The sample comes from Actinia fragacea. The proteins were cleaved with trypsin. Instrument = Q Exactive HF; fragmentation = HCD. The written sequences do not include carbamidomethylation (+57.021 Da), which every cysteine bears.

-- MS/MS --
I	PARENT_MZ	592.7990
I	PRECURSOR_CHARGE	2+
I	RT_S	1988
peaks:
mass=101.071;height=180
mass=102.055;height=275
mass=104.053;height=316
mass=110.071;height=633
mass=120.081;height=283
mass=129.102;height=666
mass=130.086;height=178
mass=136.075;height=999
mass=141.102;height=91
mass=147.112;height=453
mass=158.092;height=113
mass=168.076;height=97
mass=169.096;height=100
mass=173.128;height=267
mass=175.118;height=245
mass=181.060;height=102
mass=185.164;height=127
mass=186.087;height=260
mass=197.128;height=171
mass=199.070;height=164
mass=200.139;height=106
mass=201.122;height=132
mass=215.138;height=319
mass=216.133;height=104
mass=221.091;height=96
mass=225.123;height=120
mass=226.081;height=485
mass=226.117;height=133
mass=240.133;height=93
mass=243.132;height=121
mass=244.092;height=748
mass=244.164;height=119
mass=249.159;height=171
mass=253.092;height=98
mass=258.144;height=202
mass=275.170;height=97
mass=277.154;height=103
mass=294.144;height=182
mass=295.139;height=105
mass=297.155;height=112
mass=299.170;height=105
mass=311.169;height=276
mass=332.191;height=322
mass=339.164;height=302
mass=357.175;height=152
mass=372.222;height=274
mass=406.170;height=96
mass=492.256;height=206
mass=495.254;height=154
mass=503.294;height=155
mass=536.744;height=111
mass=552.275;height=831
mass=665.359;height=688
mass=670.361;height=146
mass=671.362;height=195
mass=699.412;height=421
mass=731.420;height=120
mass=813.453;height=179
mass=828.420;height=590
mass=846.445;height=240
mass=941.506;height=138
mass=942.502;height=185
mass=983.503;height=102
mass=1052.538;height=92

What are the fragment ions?
147.112 y(1) +K
275.170 y(2) +Q
332.191 y(3) +G
495.254 y(4) +Y
552.275 y(5) +G
665.359 y(6) +I
828.420 y(7) +Y
941.506 y(8) +I
244.092 b(2) +EN
357.175 b(3) +I
129.102 y(1)-H2O
130.086 y(1)-NH3
258.144 y(2)-NH3
226.081 b(2)-H2O
339.164 b(3)-H2O
102.055 a(1)
158.092 internal GQ-CO
186.087 internal GQ
221.091 internal GY
249.159 internal IY-CO
277.154 internal IY
406.170 internal GYGQ
101.071 Q immonium
136.075 Y immonium

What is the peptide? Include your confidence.
ENIYIGYGQK
Posterior probability: 99%

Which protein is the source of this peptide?
Radial spoke head protein 4 homolog A-like (LOC116302714, A0A6P8IN16, Actinia tenebrosa), residues 465 to 474.

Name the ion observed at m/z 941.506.
The ion y(8) gives the peak at m/z 941.506; it corresponds to the last 8 residues (IYIGYGQK), charge 1+.

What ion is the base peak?
That's Y immonium at m/z 136.075, in other words the immonium ion of tyrosine.

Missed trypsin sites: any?
Zero missed sites.